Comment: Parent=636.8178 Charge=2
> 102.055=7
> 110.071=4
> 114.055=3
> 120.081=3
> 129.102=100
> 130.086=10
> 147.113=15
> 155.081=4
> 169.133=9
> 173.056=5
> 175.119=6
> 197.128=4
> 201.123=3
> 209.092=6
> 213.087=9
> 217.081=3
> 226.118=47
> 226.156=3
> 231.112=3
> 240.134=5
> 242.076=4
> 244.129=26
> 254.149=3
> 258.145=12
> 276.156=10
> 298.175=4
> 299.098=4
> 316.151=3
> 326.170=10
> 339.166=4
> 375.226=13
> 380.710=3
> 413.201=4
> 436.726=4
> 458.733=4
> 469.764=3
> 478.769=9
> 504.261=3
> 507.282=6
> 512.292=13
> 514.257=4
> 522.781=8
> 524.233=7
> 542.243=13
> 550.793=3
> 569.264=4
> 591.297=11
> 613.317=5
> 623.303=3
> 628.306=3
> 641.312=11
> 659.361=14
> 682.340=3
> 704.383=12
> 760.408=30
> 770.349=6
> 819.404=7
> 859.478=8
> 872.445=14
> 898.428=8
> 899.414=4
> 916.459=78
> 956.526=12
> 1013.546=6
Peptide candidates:
#1 DGSGPVTFHVTR [firm]
Molecular formula: C55H85N17O18; Mass error: -3.8 ppm; Neutral mass: 1271.621 Da
Fragment ions: 760.408 y6 | 659.361 y5 | 512.292 y4 | 956.526 y8 | 478.769 y8(2+) | 859.478 y7 | 1013.546 y9 | 175.119 y1 | 507.282 y9(2+) | 173.056 b2 | 110.071 imm H | 298.175 PVT internal | 242.076 b3-H2O | 299.098 b4-H2O | 628.306 precursor-NH3(2+) | 380.710 y6(2+) | 120.081 imm F | 254.149 GPV internal | 469.764 y8-H2O(2+) | 550.793 y10(2+)

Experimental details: The biological material was derived from Dreissena rostriformis bugensis. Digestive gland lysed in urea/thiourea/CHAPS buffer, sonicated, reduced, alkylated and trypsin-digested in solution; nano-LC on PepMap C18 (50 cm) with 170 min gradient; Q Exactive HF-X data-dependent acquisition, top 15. Experimental condition: material: digestive gland. Proteolysis was carried out with trypsin. Instrument of acquisition: Q Exactive HF-X.